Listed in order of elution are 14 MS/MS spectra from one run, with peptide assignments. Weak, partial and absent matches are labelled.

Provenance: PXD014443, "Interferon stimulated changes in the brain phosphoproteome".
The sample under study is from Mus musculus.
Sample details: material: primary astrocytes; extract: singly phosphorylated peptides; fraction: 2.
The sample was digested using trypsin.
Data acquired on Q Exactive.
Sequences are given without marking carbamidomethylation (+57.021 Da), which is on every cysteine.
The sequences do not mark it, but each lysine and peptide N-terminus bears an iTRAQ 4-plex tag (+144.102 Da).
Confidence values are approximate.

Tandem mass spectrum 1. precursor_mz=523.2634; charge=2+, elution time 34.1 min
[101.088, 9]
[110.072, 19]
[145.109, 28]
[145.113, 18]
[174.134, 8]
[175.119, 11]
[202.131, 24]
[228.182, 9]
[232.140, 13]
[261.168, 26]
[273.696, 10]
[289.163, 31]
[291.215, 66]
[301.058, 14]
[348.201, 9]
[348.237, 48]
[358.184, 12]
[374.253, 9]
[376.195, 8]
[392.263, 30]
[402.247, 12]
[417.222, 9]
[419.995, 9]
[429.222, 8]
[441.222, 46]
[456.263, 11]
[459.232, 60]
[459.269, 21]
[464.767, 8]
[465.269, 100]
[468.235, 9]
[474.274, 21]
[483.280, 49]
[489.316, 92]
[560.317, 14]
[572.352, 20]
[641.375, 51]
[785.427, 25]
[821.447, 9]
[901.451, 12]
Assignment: GSST[Phospho]PTK, probability 0.99
Precursor mass error: +2.5 ppm
Share of listed intensity explained: 45%
Organism: Mus musculus
Matched peaks: tag ion 145.109, a1 174.134, b1 202.131, a2 261.168, b2 289.163, y1 291.215, a3 348.201, b3-H2O 358.184, y2-H2O 374.253, b3 376.195, y2 392.263, b4-H3PO4 459.232, precursor-H3PO4++ 474.274, y3 489.316, y4-H3PO4 572.352

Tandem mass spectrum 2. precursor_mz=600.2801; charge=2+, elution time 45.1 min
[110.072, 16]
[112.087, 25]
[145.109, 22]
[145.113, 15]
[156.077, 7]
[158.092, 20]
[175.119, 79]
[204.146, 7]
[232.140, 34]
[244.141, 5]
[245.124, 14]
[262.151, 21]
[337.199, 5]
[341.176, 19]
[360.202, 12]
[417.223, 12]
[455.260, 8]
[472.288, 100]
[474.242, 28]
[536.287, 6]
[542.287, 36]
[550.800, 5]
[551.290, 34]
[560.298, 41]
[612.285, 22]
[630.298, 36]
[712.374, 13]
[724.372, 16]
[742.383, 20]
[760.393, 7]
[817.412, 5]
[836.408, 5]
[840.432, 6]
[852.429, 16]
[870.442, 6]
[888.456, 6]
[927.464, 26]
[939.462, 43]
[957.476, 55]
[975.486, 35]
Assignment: SQGGSS[Phospho]PLSR, probability 0.85; alternatively SQGGS[Phospho]SPLSR, probability 0.15
The peaks do not settle the modification site.
Precursor mass error: -0.7 ppm
Share of listed intensity explained: 58%
Organism: Mus musculus
Matched peaks (top candidate): immonium R-NH3 112.087, tag ion 145.109, y1-NH3 158.092, y1 175.119, a1 204.146, b1 232.140, y2-H2O 244.141, y2-NH3 245.124, y2 262.151, b2 360.202, b3 417.223, y4-NH3 455.260, y4 472.288, b4 474.242, precursor-H3PO4++ 551.290, b6-H3PO4 630.298, y8-H3PO4 742.383, b8-H3PO4 840.432, y9-H3PO4 870.442, b9-H3PO4 927.464

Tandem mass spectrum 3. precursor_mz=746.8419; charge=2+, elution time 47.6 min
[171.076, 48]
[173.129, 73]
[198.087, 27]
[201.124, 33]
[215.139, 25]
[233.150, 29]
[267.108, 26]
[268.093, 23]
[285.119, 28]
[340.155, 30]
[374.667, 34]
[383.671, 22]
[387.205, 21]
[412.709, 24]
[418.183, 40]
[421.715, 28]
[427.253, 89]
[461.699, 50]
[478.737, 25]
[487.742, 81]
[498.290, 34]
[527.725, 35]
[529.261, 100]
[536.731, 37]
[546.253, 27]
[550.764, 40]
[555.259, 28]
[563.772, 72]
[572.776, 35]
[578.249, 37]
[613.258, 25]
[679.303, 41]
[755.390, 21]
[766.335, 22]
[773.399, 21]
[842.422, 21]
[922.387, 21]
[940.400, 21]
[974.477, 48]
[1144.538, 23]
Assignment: RGS[Phospho]ATSSSNTSLT, probability 0.85
Precursor mass error: +0.3 ppm
Share of listed intensity explained: 38%
Organism: Mus musculus
Matched peaks: y2-H2O 215.139, y2 233.150, b6-H2O++ 383.671, b7-H3PO4++ 387.205, b3-H3PO4 427.253, b9-H3PO4++ 487.742, b4-H3PO4 498.290, b9-H2O++ 527.725, b9++ 536.731, b4-H2O 578.249, b5-H2O 679.303, b6-H2O 766.335, b7-H3PO4 773.399, b8-H2O 940.400, b9-H3PO4 974.477

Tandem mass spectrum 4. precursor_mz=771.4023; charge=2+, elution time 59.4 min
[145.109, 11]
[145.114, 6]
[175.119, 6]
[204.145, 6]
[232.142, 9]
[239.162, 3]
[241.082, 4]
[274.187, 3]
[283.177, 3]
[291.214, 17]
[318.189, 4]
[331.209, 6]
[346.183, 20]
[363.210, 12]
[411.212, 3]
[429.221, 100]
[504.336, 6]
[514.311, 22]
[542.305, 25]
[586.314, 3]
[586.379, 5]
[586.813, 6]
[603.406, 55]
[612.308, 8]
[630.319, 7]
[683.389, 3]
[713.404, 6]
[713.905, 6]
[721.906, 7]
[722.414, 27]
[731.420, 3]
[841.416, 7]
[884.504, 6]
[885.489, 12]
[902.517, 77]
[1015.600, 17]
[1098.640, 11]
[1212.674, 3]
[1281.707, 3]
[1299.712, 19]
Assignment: SNT[Phospho]LPSDVGRK, probability 0.99
Precursor mass error: +3.0 ppm
Share of listed intensity explained: 77%
Organism: Mus musculus
Matched peaks: tag ion 145.109, a1 204.145, b1 232.142, y1-NH3 274.187, y1 291.214, a2 318.189, b2 346.183, b3-H3PO4 429.221, y3 504.336, b4-H3PO4 542.305, y4-NH3 586.379, y4 603.406, int. PSDVGR 612.308, precursor-H3PO4++ 722.414, b7-H3PO4 841.416, y7-H2O 884.504, y7-NH3 885.489, y7 902.517, y8 1015.600, y9-H3PO4 1098.640, y10-H3PO4 1212.674

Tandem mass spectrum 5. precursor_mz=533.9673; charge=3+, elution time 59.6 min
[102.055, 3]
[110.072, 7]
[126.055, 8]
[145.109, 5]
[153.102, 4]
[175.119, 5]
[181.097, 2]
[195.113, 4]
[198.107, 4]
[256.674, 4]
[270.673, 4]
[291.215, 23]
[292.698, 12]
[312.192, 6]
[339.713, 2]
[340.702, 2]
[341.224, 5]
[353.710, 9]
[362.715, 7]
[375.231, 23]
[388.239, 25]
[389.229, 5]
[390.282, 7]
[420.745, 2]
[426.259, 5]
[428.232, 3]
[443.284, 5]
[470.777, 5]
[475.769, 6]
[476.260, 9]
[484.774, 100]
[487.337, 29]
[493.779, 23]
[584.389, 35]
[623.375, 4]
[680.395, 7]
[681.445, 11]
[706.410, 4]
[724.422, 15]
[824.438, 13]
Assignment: RAAPT[Phospho]TPPPPVK, probability 0.65; alternatively RAAPTT[Phospho]PPPPVK, probability 0.35
The peaks do not settle the modification site.
Organism: Mus musculus
Matched peaks (top candidate): tag ion 145.109, b4++ 270.673, y1 291.215, y4++ 292.698, b5-H3PO4++ 312.192, y5++ 341.224, b6-H3PO4++ 362.715, y2 390.282, b3-NH3 426.259, b3 443.284, y3 487.337, y4 584.389, b5-H3PO4 623.375, y5 681.445, b6-H3PO4 724.422

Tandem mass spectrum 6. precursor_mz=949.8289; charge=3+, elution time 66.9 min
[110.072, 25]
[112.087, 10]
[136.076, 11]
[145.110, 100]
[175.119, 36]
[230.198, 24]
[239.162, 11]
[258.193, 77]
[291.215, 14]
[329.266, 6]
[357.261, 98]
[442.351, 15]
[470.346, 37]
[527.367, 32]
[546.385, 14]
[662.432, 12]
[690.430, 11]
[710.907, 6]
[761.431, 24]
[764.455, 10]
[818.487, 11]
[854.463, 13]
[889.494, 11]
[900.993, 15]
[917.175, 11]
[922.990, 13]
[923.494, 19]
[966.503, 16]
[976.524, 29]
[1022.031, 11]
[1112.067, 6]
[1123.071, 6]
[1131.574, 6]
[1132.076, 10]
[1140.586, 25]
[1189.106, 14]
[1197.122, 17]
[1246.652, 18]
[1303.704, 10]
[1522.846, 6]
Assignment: IVIGYQSHADTATKSGS[Phospho]TTKNR, probability 0.35; alternatively IVIGYQSHADTATKSGSTT[Phospho]KNR, probability 0.25; alternatively IVIGYQSHADTATKSGST[Phospho]TKNR, probability 0.25; alternatively IVIGYQSHADTATKS[Phospho]GSTTKNR, probability 0.05
The peaks do not settle the modification site.
Organism: Mus musculus
Matched peaks (top candidate): immonium H 110.072, immonium R-NH3 112.087, immonium Y 136.076, tag ion 145.110, y1 175.119, a1 230.198, b1 258.193, a2 329.266, b2 357.261, a3 442.351, b3 470.346, b4 527.367, a5 662.432, b5 690.430, y11-H3PO4++ 710.907, y12-H3PO4++ 761.431, b6 818.487, y14-H3PO4++ 854.463, y7-H3PO4 889.494, precursor-H3PO4+++ 917.175, y15-H3PO4++ 922.990, y15-H3PO4++ iso1 923.494, y16-H3PO4++ 966.503, y8-H3PO4 976.524, y18-H3PO4++ 1112.067, y19-H3PO4++ 1140.586, y20-H3PO4++ 1197.122, y21-H3PO4++ 1246.652

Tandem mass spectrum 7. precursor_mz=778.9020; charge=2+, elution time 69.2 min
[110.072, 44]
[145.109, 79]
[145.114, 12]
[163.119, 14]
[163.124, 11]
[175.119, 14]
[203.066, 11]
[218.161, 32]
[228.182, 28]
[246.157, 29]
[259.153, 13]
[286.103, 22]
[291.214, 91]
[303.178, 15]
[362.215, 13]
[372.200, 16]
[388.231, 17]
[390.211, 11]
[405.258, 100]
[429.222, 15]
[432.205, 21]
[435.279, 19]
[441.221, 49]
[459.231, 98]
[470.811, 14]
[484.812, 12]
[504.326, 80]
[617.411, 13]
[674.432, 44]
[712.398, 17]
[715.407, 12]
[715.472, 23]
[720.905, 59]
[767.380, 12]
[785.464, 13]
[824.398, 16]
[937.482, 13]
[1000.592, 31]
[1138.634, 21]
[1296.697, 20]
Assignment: TGSS[Phospho]PTQGIVNK, probability 0.98
Precursor mass error: +2.8 ppm
Share of listed intensity explained: 58%
Organism: Mus musculus
Matched peaks: tag ion 145.109, a1 218.161, b1 246.157, y1 291.214, b2 303.178, a3 362.215, b3-H2O 372.200, y2-NH3 388.231, b3 390.211, y2 405.258, b4-H3PO4 459.231, y3 504.326, y4 617.411, y5 674.432, y6-NH3 785.464, y8 1000.592

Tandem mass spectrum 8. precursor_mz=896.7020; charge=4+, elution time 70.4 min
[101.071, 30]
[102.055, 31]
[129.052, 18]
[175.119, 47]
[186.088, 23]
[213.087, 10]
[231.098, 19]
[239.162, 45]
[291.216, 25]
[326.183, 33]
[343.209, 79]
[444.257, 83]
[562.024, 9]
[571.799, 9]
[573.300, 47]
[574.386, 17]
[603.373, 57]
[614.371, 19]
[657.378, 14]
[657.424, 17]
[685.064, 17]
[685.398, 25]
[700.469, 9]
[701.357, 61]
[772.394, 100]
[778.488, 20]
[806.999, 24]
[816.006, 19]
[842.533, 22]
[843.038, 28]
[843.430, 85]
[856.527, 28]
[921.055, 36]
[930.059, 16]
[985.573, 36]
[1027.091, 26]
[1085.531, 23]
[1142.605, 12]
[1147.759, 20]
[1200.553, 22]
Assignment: AKDKKPS[Phospho]LEGVEETESNGGQAAQETPAR, probability 0.90
Precursor mass error: -6.3 ppm
Share of listed intensity explained: 73%
Organism: Mus musculus
Matched peaks: immonium Q 101.071, immonium E 102.055, y1 175.119, int. GQ 186.088, int. ET-H2O 213.087, int. ET 231.098, y3-NH3 326.183, y3 343.209, y4 444.257, y5 573.300, b5++ 574.386, b3 603.373, b7-H3PO4++ 657.424, y6 701.357, y7 772.394, b9-H3PO4++ 778.488, b10-H3PO4++ 806.999, y8 843.430, b11-H3PO4++ 856.527, b12-H3PO4++ 921.055, b13-H3PO4++ 985.573, y11 1085.531, b5 1147.759

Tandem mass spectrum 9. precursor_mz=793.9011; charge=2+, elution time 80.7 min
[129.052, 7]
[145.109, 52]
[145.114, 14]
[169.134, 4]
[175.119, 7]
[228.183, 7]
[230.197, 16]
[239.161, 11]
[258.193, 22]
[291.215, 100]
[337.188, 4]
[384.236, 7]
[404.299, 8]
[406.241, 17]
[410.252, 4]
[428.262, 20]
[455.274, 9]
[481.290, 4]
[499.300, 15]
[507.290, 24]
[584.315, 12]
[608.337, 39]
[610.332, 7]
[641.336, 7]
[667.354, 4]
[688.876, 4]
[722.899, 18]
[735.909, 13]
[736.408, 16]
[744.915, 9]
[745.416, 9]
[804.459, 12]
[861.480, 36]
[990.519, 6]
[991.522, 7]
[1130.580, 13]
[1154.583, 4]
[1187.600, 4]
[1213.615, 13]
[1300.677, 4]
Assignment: LTS[Phospho]AEGPVTTDK, probability 0.95
Precursor mass error: +2.0 ppm
Share of listed intensity explained: 68%
Organism: Mus musculus
Matched peaks: tag ion 145.109, a1 230.197, b1 258.193, y1 291.215, y2 406.241, b3-H3PO4 428.262, b4-H3PO4 499.300, y3 507.290, y4 608.337, precursor-H3PO4++ 744.915, precursor-H3PO4++ iso1 745.416, y6 804.459, y7 861.480, y8 990.519, y8 iso1 991.522, y10-H3PO4 1130.580

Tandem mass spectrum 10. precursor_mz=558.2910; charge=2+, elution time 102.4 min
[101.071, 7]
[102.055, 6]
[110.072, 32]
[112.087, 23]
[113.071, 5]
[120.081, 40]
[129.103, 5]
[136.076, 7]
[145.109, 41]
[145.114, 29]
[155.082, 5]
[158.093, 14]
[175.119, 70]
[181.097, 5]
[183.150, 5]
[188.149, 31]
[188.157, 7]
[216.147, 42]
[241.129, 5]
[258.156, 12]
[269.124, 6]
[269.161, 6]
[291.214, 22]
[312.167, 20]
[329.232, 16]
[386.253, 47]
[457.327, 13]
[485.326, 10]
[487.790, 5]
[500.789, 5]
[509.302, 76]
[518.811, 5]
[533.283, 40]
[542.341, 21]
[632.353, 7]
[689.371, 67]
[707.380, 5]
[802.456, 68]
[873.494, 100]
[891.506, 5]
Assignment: ALGVGFAT[Phospho]R, probability 0.99
Precursor mass error: +1.5 ppm
Share of listed intensity explained: 68%
Organism: Mus musculus
Matched peaks: immonium R-NH3 112.087, immonium F 120.081, tag ion 145.109, y1-NH3 158.093, y1 175.119, a1 188.149, b1 216.147, y2-H3PO4 258.156, b2 329.232, b3 386.253, a4 457.327, b4 485.326, precursor-H3PO4++ 509.302, y5-H3PO4 533.283, b5 542.341, y6-H3PO4 632.353, y7-H3PO4 689.371, y8-H3PO4 802.456

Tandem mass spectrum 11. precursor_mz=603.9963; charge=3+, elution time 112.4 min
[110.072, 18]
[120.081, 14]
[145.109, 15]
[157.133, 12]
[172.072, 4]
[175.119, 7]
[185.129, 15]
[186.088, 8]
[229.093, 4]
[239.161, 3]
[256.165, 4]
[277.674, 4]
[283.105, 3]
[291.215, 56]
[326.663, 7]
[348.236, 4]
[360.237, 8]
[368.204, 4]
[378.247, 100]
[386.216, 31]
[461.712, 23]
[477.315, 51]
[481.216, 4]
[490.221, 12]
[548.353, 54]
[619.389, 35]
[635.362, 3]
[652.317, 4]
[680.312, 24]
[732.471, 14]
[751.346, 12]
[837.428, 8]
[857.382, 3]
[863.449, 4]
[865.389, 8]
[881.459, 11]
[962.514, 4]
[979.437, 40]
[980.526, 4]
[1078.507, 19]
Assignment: ATS[Phospho]PVANGGVLAAVSK, probability 0.90; alternatively AT[Phospho]SPVANGGVLAAVSK, probability 0.10
The peaks do not settle the modification site.
Precursor mass error: +1.6 ppm
Share of listed intensity explained: 81%
Organism: Mus musculus
Matched peaks (top candidate): tag ion 145.109, int. LA-CO 157.133, int. NG 172.072, int. LA 185.129, int. AN 186.088, int. NGG 229.093, y3++ 239.161, int. LAA 256.165, y1 291.215, y2-H2O 360.237, y2 378.247, b3-H3PO4 386.216, y3 477.315, y4 548.353, y5 619.389, a5 652.317, b5 680.312, y6 732.471, b6 751.346, b7 865.389, b9-H3PO4 881.459, b9 979.437, b10-H3PO4 980.526, b10 1078.507

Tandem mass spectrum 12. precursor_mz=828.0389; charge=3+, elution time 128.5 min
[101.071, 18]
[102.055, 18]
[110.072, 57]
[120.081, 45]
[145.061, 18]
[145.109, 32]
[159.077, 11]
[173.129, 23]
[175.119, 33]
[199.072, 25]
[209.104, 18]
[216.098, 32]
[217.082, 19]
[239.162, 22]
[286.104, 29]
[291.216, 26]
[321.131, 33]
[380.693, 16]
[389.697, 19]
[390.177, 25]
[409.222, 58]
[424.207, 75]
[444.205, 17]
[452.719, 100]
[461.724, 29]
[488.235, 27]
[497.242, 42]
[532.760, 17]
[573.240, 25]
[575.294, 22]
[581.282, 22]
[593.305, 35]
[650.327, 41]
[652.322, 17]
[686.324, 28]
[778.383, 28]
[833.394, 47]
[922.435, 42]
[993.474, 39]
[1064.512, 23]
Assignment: YTPSGQSGAAASESLFIS[Phospho]NHAY, probability 0.99
Precursor mass error: -0.9 ppm
Share of listed intensity explained: 56%
Organism: Mus musculus
Matched peaks: immonium Q 101.071, immonium E 102.055, immonium H 110.072, immonium F 120.081, int. SG 145.061, tag ion 145.109, int. AS 159.077, int. SE-H2O 199.072, int. HA 209.104, int. QS 216.098, int. SE 217.082, y3 390.177, b2 409.222, y5-H3PO4 573.240, b4-H2O 575.294, b4 593.305, b5 650.327, y6-H3PO4 686.324, b6 778.383, y7-H3PO4 833.394, b8 922.435, b9 993.474, b10 1064.512

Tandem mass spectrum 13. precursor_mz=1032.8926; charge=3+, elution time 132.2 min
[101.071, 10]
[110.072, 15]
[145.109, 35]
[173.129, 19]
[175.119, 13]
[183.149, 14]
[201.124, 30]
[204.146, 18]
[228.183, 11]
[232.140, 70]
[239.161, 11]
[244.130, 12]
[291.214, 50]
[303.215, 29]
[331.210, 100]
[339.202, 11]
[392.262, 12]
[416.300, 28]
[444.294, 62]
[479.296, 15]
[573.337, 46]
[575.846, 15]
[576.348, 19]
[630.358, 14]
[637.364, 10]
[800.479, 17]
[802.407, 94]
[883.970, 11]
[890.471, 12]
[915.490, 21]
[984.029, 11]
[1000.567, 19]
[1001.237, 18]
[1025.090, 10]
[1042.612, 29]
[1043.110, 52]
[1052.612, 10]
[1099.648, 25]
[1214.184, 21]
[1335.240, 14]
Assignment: SVLEGGDIPLQGLSGLKRPSS[Phospho]SASTK, probability 0.55; alternatively SVLEGGDIPLQGLSGLKRPS[Phospho]SSASTK, probability 0.30; alternatively SVLEGGDIPLQGLS[Phospho]GLKRPSSSASTK, probability 0.05
The peaks do not settle the modification site.
Organism: Mus musculus
Matched peaks (top candidate): immonium Q 101.071, tag ion 145.109, int. LS-CO 173.129, int. LS 201.124, a1 204.146, b1 232.140, y1 291.214, a2 303.215, b2 331.210, int. PLQ 339.202, y2 392.262, a3 416.300, b3 444.294, y3 479.296, b4 573.337, b5 630.358, y5 637.364, b7 802.407, y8-H3PO4 890.471, b8 915.490, y18-H3PO4++ 1042.612, y18-H3PO4++ iso1 1043.110

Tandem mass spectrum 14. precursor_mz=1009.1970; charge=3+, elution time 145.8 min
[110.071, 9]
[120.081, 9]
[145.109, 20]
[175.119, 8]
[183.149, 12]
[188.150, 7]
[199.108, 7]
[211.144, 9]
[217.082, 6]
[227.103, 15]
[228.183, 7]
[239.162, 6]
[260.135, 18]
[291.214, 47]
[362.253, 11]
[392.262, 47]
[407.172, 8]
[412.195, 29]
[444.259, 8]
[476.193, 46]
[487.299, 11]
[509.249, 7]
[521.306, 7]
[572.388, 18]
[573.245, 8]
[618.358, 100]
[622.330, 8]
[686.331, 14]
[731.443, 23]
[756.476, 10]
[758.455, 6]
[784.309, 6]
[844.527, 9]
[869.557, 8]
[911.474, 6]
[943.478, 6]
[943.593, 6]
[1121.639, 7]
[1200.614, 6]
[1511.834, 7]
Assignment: DM[Oxidation]S[Phospho]PLPESEVTLGKDVVILPETK, probability 0.99
Precursor mass error: -0.5 ppm
Share of listed intensity explained: 72%
Organism: Mus musculus
Matched peaks: tag ion 145.109, int. PL-CO 183.149, int. PE-CO 199.108, int. PL 211.144, int. ES 217.082, int. PE 227.103, b1 260.135, y1 291.214, y2 392.262, b2 407.172, b3-H3PO4 476.193, int. KDV 487.299, y3 521.306, b4-H3PO4 573.245, y4 618.358, b5-H3PO4 686.331, y5 731.443, b5 784.309, y6 844.527, b15-H3PO4++ 943.478, y7 943.593, y18++ 1121.639